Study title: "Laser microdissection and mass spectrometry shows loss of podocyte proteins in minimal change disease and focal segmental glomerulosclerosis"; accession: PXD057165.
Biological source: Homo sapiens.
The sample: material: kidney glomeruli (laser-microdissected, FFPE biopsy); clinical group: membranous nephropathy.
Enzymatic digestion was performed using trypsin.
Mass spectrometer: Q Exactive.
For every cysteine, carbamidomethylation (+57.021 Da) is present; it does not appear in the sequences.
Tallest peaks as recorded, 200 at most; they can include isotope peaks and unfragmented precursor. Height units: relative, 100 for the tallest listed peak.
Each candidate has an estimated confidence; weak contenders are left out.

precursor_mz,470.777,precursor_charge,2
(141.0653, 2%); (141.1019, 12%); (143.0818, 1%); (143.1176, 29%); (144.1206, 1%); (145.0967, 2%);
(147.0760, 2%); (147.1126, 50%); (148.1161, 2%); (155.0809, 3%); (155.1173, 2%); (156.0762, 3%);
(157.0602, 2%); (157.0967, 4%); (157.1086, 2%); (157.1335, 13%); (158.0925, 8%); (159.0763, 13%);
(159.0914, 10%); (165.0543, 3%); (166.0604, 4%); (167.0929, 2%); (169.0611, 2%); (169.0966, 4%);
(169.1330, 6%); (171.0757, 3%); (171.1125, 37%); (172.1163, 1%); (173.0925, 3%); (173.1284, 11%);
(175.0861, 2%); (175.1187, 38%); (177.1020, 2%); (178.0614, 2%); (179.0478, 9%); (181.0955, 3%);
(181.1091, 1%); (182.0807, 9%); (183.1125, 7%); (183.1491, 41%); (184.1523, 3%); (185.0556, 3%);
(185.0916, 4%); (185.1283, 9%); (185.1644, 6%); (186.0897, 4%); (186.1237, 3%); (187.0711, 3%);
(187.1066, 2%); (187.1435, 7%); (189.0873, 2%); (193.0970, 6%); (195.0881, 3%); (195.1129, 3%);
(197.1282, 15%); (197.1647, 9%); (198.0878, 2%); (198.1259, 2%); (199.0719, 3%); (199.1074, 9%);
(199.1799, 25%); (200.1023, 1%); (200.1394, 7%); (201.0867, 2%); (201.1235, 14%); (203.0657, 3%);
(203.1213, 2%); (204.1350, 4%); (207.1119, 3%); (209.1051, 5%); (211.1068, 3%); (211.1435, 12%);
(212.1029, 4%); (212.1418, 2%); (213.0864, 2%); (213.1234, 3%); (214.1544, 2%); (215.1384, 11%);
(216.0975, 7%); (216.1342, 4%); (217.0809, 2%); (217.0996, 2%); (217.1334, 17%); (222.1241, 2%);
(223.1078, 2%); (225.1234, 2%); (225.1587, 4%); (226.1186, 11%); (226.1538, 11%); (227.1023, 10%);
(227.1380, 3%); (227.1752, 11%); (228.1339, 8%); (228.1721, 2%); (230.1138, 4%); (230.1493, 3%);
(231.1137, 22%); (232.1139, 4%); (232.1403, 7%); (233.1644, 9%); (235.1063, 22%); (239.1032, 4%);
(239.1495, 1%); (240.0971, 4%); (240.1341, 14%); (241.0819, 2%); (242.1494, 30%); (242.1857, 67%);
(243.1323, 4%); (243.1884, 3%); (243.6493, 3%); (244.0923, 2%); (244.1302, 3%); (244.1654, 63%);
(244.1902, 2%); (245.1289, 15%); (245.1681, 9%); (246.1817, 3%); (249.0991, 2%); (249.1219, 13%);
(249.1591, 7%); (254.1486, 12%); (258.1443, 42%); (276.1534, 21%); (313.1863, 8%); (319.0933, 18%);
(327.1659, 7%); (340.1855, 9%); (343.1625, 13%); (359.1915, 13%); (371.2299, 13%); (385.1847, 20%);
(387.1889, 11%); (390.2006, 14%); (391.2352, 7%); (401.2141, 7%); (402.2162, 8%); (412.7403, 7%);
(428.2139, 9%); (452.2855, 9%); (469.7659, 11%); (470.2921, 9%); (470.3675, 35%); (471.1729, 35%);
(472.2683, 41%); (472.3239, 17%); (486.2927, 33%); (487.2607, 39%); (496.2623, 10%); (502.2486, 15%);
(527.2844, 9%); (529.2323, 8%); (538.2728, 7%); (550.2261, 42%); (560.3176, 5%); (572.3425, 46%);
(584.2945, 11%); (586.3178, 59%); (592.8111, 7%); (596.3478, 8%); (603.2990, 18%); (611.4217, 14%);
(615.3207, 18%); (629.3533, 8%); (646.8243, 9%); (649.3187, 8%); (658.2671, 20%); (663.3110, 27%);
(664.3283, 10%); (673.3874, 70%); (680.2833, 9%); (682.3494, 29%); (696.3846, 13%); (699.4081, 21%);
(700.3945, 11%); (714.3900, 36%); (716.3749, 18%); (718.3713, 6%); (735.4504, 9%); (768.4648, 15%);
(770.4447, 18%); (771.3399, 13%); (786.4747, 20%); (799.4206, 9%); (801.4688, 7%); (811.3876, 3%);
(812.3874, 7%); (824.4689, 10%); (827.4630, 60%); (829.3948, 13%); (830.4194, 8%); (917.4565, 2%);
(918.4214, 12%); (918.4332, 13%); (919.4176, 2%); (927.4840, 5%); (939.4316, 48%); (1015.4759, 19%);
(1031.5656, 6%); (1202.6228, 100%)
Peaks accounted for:
| m/z | ion |
|---|---|
| 147.1126 | y1 +K |
| 244.1654 | y2 +P |
| 359.1915 | y3 +D |
| 258.1443 | y4++ +K(+27.99) |
| 586.3178 | y5 +A |
| 699.4081 | y6 +I |
| 770.4447 | y7 +A |
| 827.4630 | y8 +G |
| 171.1125 | b2 +LG |
| 242.1494 | b3 +A |
| 226.1538 | y2-H2O |
| 227.1380 | y2-NH3 |
| 143.1176 | a2 |
| 214.1544 | a3 |
| 313.1863 | int. GAIA |
| 343.1625 | int. AK(+27.99)D |
| 144.1206 | a2 isotope |
| 148.1161 | y1 isotope |
| 172.1163 | b2 isotope |
| 245.1681 | y2 isotope |
Shortlist:
1) LGAIAK(+27.99)DPK (90%)
Molecular formula: C42H73N11O13
Theoretical neutral mass: 939.5389 Da
Share of listed intensity explained: 20%
Bond coverage: 8 of 8
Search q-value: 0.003
Taxon: Homo sapiens
Neutral mass: 939.539 Da
Residues the ladder does not order: none